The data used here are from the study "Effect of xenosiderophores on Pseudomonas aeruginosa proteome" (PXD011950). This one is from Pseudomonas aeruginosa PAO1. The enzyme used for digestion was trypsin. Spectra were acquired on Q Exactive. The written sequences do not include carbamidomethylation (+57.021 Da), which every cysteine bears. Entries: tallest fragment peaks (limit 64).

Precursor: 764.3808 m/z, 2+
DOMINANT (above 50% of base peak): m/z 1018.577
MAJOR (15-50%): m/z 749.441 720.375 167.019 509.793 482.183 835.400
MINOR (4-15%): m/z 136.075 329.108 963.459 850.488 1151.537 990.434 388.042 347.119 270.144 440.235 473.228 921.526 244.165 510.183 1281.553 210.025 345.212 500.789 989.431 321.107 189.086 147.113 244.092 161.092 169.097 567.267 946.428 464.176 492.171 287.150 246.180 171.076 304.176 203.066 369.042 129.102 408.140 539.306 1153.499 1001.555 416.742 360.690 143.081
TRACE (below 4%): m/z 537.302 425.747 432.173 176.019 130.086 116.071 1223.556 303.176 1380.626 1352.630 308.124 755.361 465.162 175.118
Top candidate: SDSGYPATPLVHQR
Posterior probability: 99%
Runners-up: none
Modified residues: none
Theoretical neutral mass: 1526.7478 Da
Error: -0.5 ppm
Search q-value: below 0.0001
Residues the ladder does not order: S1-D2, S3-G4, P9-L10
Annotation: y1 +R 175.118; y2 +Q 303.176; y3 +H 440.235; y4 +V 539.306; y6 +PL 749.441; y7 +T 850.488; y7++ 425.747; y8 +A 921.526; y9 +P 1018.577; y9++ 509.793; b2 +SD 203.066; b4 +SG 347.119; b5 +Y 510.183; y7-H2O++ 416.742; y9-NH3 1001.555; y9-H2O++ 500.789; b4-H2O 329.108; b5-H2O 492.171; int(PA) 169.097; int(PAT) 270.144; int(SGY) 308.124; imm(Y) 136.075